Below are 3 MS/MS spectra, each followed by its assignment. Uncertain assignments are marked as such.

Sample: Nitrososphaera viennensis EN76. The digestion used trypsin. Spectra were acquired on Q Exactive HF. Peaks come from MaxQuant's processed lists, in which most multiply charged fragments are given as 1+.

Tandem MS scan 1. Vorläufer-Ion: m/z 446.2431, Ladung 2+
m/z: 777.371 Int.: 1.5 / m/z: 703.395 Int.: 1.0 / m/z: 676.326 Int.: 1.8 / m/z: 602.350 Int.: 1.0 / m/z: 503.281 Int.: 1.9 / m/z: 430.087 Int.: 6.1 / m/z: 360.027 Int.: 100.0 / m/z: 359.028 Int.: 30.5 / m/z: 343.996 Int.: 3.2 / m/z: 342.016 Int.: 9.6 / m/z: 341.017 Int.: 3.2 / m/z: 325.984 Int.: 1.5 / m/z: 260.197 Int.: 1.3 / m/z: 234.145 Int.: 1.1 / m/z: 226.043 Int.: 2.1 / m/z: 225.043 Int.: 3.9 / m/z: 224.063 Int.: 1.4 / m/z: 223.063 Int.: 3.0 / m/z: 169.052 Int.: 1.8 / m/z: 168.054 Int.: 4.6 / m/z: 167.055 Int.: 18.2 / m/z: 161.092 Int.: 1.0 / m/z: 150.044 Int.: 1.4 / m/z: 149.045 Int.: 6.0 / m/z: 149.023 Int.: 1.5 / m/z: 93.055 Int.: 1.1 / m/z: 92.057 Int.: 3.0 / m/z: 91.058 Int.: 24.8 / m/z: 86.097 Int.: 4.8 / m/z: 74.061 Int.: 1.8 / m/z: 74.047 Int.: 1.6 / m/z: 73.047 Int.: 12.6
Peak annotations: [(86.097, "L/I immonium"), (503.281, "y5"), (74.061, "a1"), (260.197, "y2"), (703.395, "y7"), (602.350, "y6"), (161.092, "a2")]
Likeliest peptide: TSTVAGDIK, probability 0.80

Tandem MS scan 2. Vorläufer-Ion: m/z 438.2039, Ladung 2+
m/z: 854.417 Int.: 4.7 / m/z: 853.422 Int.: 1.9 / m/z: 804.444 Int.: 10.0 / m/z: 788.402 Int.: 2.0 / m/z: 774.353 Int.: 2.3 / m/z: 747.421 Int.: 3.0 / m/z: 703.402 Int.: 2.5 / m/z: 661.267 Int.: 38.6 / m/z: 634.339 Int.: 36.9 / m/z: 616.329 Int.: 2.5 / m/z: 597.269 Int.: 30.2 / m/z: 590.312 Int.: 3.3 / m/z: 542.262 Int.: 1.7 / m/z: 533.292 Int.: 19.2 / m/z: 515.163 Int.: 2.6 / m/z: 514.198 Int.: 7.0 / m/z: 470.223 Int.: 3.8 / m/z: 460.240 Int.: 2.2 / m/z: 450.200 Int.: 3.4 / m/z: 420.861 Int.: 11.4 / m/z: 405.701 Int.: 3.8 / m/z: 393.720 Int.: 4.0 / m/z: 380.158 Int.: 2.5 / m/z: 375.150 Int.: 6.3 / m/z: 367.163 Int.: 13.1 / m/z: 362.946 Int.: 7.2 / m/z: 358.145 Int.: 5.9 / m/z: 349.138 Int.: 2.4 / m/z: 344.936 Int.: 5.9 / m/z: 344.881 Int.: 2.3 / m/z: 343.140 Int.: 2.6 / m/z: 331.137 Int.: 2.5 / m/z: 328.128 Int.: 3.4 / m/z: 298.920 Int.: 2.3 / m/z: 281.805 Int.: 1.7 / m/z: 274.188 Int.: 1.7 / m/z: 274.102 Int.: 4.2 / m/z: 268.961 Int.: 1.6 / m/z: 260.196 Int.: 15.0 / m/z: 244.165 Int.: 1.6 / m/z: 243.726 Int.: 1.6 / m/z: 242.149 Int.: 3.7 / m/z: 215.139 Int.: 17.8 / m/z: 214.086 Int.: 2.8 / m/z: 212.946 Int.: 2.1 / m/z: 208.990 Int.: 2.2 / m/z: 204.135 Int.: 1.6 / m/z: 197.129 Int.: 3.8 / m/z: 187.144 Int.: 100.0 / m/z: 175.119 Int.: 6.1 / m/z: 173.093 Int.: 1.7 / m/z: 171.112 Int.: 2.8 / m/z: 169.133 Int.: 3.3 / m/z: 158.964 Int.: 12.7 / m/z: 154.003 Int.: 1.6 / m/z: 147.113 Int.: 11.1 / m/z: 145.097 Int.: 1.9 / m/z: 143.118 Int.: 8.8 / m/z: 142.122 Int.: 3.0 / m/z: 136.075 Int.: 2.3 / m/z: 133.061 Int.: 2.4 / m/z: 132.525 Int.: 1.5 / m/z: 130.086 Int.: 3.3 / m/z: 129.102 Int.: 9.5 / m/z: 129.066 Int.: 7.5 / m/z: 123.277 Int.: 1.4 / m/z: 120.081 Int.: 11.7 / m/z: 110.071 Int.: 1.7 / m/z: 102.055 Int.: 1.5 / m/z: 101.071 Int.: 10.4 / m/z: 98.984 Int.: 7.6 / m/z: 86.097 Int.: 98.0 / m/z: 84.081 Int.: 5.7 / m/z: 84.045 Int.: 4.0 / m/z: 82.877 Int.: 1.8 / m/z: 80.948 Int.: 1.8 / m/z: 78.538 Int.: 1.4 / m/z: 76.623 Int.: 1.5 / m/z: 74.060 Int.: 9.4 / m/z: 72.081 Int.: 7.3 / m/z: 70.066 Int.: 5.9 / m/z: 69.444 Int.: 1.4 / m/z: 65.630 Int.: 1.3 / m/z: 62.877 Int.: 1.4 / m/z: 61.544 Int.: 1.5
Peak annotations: [(187.144, "a2"), (86.097, "L/I immonium"), (661.267, "y5"), (597.269, "y5-CH4SO"), (215.139, "b2"), (367.163, "y3"), (120.081, "F immonium"), (147.113, "y1"), (129.102, "y1-H2O"), (74.060, "a1"), (514.198, "y4"), (84.081, "K-NH3 immonium"), (197.129, "b2-H2O"), (450.200, "y4-CH4SO"), (130.086, "y1-NH3"), (515.163, "int(FM[Oxidation]GM[Dioxidation])"), (331.137, "y5²⁺"), (774.353, "y6")]
Likeliest peptide: TIFM[Oxidation]GM[Dioxidation]K, probability 0.90

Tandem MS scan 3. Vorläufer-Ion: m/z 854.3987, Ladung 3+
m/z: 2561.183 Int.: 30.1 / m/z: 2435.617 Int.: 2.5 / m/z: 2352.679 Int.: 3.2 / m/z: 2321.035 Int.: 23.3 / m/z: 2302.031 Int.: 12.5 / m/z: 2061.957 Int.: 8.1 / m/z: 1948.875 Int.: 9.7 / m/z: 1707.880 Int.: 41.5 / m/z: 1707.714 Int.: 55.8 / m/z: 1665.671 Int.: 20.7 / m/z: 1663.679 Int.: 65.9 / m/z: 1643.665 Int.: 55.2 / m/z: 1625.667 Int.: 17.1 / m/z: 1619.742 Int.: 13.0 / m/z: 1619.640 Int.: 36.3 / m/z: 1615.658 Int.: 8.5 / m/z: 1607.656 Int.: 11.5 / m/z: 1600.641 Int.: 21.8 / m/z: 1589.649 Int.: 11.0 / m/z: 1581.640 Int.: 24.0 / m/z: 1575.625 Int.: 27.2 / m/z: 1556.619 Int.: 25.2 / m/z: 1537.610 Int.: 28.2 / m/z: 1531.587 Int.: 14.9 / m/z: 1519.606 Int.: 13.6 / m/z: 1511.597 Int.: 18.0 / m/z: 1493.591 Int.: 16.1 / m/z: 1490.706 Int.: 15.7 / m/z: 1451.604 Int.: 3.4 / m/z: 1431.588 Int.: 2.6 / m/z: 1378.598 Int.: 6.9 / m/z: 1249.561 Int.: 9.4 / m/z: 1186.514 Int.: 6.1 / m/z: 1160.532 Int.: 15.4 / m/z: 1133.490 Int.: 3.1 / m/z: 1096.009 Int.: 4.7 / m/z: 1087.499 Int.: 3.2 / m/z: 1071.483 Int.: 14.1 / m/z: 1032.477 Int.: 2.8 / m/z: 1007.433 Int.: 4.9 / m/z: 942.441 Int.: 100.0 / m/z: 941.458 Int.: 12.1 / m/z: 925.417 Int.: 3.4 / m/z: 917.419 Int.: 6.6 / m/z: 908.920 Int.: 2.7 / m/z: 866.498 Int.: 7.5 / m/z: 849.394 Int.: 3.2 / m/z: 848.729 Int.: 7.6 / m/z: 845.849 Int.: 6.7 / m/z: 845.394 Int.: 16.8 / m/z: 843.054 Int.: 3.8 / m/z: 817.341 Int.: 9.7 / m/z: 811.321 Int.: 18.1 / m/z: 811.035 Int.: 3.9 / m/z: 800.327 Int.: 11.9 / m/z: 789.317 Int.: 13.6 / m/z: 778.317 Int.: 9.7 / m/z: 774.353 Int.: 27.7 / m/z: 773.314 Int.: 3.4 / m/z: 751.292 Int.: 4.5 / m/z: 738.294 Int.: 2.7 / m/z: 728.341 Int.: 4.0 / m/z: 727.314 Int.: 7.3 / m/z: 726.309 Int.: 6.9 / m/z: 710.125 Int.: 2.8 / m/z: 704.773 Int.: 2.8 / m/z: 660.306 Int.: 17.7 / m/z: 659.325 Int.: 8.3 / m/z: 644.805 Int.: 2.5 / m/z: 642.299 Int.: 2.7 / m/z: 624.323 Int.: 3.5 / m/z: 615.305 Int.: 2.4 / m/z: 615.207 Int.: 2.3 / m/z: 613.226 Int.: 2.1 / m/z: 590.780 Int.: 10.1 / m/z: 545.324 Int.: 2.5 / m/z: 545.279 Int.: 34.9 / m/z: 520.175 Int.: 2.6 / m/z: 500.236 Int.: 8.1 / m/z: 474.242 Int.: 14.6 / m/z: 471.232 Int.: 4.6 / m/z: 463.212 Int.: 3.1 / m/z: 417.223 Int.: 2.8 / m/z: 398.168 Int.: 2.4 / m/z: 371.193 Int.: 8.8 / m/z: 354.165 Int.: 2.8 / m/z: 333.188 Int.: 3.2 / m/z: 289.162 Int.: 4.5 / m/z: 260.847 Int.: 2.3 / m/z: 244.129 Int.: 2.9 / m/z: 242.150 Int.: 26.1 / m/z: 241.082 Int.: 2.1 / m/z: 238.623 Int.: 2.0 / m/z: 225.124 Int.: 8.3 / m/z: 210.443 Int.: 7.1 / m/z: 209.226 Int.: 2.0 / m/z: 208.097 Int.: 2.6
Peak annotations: [(942.441, "y9"), (545.279, "y5"), (2561.183, "precursor"), (774.353, "y7"), (242.150, "b2"), (845.394, "y8"), (1490.706, "b12"), (1160.532, "y20²⁺"), (474.242, "y4"), (1071.483, "y10"), (789.317, "y14²⁺"), (1619.742, "b13"), (2302.031, "y20-H2O"), (1948.875, "y17"), (371.193, "b3"), (659.325, "y6"), (225.124, "b2-NH3"), (2061.957, "y18"), (500.236, "b4"), (848.729, "precursor-NH3³⁺"), (917.419, "y16²⁺"), (1186.514, "y11"), (1096.009, "y19²⁺"), (289.162, "y2"), (728.341, "b6"), (925.417, "y9-NH3"), (1087.499, "y19-NH3²⁺"), (463.212, "y9-NH3²⁺"), (417.223, "y3"), (354.165, "b3-NH3"), (908.920, "y16-NH3²⁺"), (642.299, "y6-NH3"), (615.305, "b10-NH3²⁺"), (398.168, "int(PAN[Deamidated]N)")]
Likeliest peptide: LQEEIDKKFDEDEPAN[Deamidated]NAGQNR, probability 0.60; or LQEEIDKKFDEDEPANN[Deamidated]AGQNR, probability 0.40
The site of the modification is ambiguous.